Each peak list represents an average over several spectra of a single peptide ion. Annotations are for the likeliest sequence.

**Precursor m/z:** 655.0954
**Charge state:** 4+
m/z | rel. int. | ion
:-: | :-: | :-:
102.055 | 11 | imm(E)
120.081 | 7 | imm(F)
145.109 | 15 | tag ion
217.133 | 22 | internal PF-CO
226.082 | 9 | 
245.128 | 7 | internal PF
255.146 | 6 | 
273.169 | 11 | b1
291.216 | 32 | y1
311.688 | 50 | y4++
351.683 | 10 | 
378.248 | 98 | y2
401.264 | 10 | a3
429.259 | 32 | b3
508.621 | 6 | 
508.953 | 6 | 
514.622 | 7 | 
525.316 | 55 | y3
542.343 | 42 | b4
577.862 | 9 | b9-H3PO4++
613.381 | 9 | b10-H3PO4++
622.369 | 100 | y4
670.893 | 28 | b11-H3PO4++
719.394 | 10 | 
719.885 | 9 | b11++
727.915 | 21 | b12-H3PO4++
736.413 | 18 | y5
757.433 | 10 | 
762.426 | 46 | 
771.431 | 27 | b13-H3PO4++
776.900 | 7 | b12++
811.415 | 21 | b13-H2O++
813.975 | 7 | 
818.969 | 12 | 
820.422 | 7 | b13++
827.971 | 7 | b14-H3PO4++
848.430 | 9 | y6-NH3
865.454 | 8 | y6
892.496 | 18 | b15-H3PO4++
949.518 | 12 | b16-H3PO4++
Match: [iTRAQ4plex]-QGVLLGTK[iTRAQ4plex]S[Phospho]ADNSLENPFSK[iTRAQ4plex]
Confidence: leaning, 70%
Not ruled out: [iTRAQ4plex]-QGVLLGT[Phospho]K[iTRAQ4plex]SADNSLENPFSK[iTRAQ4plex] (doubtful, 30%)
The fragments leave the site open.

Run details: The biological source of the sample is Mus musculus. These are HCD spectra.